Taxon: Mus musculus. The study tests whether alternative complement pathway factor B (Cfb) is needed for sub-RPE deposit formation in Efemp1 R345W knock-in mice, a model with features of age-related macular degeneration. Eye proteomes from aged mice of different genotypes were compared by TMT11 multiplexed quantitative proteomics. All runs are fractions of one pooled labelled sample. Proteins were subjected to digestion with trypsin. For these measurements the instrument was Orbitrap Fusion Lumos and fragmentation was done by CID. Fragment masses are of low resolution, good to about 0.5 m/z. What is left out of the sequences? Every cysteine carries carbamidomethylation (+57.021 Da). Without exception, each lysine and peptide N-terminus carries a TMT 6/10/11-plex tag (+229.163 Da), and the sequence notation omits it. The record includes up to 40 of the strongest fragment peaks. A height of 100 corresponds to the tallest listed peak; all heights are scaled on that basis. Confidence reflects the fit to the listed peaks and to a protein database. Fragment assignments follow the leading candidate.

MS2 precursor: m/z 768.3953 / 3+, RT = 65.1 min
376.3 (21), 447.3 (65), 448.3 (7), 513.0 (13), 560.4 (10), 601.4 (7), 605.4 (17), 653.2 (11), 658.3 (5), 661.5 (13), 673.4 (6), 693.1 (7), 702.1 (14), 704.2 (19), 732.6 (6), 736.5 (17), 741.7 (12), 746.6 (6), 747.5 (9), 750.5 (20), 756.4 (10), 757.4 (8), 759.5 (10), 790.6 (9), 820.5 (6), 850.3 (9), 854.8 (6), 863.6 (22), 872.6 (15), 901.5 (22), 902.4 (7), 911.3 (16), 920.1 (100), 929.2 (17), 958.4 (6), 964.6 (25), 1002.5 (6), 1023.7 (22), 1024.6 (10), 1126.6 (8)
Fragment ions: 376.3 (y1), 447.3 (y2), 448.3 (y2+i), 560.4 (y3), 605.4 (b3), 661.5 (y4), 673.4 (y11²⁺), 702.1 (y12²⁺), 756.4 (b5-NH3), 790.6 (y5), 850.3 (y15²⁺), 863.6 (b15-H2O²⁺), 872.6 (b15²⁺), 901.5 (b6), 902.4 (b6+i), 920.1 (b16-H2O²⁺), 929.2 (b16²⁺), 958.4 (b7), 964.6 (b17²⁺), 1126.6 (b9)
Sequence: SQCPAQGPAGSNEETIAK (very high, 99%)
Formula: C90[13C]8H161N25[15N]2O34S
Precursor mass error: +0.5 ppm
Bond coverage: 9 of 17
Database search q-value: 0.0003
Protein's organism: Mus musculus
Neutral mass: 2302.164 Da
Residues whose order the peaks leave open: S1-C3, P4-Q6, P8-A9, G10-E13